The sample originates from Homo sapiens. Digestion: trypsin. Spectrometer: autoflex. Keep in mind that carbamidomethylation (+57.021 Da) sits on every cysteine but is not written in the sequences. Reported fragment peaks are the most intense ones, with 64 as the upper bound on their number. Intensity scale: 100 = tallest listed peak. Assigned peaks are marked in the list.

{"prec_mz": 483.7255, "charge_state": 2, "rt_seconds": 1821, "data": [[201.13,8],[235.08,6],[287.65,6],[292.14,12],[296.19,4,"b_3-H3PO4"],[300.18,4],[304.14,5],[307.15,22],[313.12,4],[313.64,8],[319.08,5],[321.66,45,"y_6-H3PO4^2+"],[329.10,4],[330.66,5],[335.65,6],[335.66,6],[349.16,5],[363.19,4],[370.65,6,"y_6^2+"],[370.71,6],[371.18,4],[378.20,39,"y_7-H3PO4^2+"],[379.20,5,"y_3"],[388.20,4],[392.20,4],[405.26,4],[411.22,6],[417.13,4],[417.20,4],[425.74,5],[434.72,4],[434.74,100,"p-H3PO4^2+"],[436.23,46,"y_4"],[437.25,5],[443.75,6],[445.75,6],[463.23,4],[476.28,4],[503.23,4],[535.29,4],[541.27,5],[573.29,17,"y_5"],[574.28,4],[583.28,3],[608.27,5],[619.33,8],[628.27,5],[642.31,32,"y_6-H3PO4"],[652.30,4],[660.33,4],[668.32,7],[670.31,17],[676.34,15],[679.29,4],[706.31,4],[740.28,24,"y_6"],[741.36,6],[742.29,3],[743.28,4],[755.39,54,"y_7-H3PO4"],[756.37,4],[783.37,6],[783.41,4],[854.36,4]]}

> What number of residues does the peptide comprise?
8 residues in total.

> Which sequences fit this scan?
ILS[+79.9663]HGGFR [confident]